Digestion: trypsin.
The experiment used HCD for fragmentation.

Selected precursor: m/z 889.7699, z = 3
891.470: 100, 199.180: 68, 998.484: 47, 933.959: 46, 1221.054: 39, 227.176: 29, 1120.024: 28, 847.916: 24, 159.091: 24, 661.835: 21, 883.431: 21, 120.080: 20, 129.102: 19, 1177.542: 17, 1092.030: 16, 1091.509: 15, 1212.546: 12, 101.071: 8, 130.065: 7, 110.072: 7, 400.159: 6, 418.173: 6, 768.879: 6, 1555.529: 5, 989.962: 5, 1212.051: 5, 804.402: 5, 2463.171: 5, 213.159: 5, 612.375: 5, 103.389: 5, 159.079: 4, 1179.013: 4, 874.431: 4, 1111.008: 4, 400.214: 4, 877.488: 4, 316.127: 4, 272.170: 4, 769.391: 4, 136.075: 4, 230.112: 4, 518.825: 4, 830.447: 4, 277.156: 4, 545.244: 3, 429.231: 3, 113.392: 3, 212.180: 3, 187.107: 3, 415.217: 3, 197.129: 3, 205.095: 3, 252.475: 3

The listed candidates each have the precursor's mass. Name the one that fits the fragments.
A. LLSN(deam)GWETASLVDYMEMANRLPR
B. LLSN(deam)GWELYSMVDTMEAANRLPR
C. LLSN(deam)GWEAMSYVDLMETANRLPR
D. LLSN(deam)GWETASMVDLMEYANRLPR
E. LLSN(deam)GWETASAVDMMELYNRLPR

Final answer: E, LLSN(deam)GWETASAVDMMELYNRLPR. Matched b and y ions per candidate: 12 for A, 9 for B, 9 for C, 12 for D and 14 for E.

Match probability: 99%
Fragment annotation: 136.075 imm(Y); 159.091 imm(W); 199.180 a2+; 227.176 b2+; 230.112 internal ASA; 272.170 y2+; 277.156 internal LY; 316.127 internal WE; 429.231 b4+; 661.835 y10++; 768.879 y12++; 804.402 y13++; 847.916 y14++; 874.431 y15-H2O++; 883.431 y15++; 933.959 y16++; 989.962 y17-NH3++; 998.484 y17++; 1091.509 y18++; 1111.008 y19-H2O++; 1120.024 y19++; 1177.542 y20++; 1212.051 y21-H2O++; 1212.546 y21-NH3++; 1221.054 y21++